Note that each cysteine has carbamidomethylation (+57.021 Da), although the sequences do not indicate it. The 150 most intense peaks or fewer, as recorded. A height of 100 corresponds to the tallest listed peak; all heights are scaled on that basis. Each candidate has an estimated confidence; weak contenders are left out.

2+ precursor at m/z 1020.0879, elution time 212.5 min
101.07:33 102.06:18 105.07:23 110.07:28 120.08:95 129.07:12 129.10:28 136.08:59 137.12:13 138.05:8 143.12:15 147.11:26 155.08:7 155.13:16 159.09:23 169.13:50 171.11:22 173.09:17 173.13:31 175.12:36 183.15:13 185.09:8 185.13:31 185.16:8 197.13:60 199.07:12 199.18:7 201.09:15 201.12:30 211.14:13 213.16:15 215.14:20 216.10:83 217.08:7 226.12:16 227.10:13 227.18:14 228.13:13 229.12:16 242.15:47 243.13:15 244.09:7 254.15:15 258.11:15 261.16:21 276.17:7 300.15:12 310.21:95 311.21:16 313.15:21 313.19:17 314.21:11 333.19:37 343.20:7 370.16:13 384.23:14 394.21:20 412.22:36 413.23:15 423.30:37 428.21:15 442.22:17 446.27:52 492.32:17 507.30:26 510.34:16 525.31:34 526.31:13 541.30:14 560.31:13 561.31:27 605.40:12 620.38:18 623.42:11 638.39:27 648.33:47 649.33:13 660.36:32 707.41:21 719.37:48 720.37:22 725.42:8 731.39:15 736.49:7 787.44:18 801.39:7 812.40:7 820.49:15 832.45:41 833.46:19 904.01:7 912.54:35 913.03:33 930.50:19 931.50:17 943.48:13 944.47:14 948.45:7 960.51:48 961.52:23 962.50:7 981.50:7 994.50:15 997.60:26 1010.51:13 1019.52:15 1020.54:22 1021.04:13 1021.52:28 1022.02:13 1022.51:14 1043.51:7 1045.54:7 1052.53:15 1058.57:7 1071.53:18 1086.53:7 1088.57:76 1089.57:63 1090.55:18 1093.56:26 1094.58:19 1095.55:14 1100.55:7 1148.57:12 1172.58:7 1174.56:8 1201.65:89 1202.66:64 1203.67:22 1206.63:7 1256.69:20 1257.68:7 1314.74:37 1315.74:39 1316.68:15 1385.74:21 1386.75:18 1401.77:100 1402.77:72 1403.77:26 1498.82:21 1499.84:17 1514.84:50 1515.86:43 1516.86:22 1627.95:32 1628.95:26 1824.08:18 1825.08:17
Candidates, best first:
* SQPVLLSLIQQLASDLGTR: firm
Mods: none | Formula: C89H155N25O29 | Share of listed intensity explained: 62% | Backbone bonds with an ion: 17 of 18 | Source protein: Enhancer of mRNA-decapping protein 4 (EDC4, Q6P2E9) | Position in protein: 1314-1332 | Order not fixed by the main ion series: S1-Q2
Fragment assignments: 1401.77 is y13, 310.21 is PVL internal, 1201.65 is y11, 216.10 is b2, 1088.57 is y10, 1402.77 is y13 13C, 1202.66 is y11 13C, 1089.57 is y10 13C, 197.13 is PV internal, 446.27 is y4, 1514.84 is y14, 169.13 is PV-CO internal, 960.51 is y9, 719.37 is y7, 648.33 is y6, 242.15 is IQ internal, 1515.86 is y14 13C, 832.45 is y8, 1315.74 is y12 13C, 333.19 is y3, 423.30 is PVLL internal, 1314.74 is y12, 412.22 is b4, 175.12 is y1, 912.54 is y17(2+), 525.31 is b5, 101.07 is Imm-Q, 1627.95 is y15, 185.13 is LA internal, 173.13 is LS-CO internal, 201.12 is LS internal, 561.31 is y5, 638.39 is b6, 1403.77 is y13 13C2, 507.30 is b5-H2O, 1628.95 is y15 13C, 720.37 is y7 13C, 1203.67 is y11 13C2, 171.11 is LG internal, 1516.86 is y14 13C2, 313.15 is b3, 707.41 is b7-H2O, 394.21 is b4-H2O, 833.46 is y8 13C, 620.38 is b6-H2O, 1824.08 is y17, 1071.53 is y10-NH3, 1825.08 is y17 13C, 313.19 is QLA internal, 311.21 is PVL internal 13C, 229.12 is DL internal, 226.12 is QP internal, 820.49 is b8-H2O, 143.12 is LG-CO internal, 213.16 is VL internal, 227.18 is LL internal, 384.23 is a4, 943.48 is y9-NH3, 526.31 is b5 13C, 649.33 is y6 13C, 199.07 is b2-NH3, 623.42 is PVLLSL internal, 314.21 is LLS internal, 185.16 is VL-CO internal, 725.42 is b7, 199.18 is LL-CO internal, 276.17 is y2, 904.01 is y17-NH3(2+)

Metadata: Sample source (organism): Homo sapiens. How were the ions fragmented? By HCD.